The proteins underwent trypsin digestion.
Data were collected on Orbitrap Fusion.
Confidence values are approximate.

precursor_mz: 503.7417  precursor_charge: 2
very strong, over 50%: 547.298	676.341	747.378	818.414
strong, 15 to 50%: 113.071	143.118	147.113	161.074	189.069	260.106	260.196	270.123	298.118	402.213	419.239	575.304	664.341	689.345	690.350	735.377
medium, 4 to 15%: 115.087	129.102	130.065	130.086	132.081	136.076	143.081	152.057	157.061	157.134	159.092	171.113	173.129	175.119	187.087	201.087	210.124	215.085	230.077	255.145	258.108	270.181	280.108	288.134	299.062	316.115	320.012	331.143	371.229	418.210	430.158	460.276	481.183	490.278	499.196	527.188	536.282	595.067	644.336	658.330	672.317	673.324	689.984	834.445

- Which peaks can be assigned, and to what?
  115.087: internal-AA-28, 143.081: internal-AA, 161.074: a2, 175.119: y1, 189.069: b2, 201.087: internal-AE, 258.108: internal-AEG, 260.106: b3, 331.143: b4, 402.213: y3-17, 419.239: y3, 490.278: y4, 499.196: b6-18, 547.298: y5, 658.330: y6-18, 676.341: y6, 747.378: y7, 818.414: y8

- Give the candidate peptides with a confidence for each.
  - GMAAEGAPFR 0.99

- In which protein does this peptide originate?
  phosphoribosylamine--glycine ligase (CHLRE_18g749497v5, A0A2K3CNK2), residues 290 to 299; it is shared, with other genes numbering 1.

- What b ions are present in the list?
  b2, b3 and b4.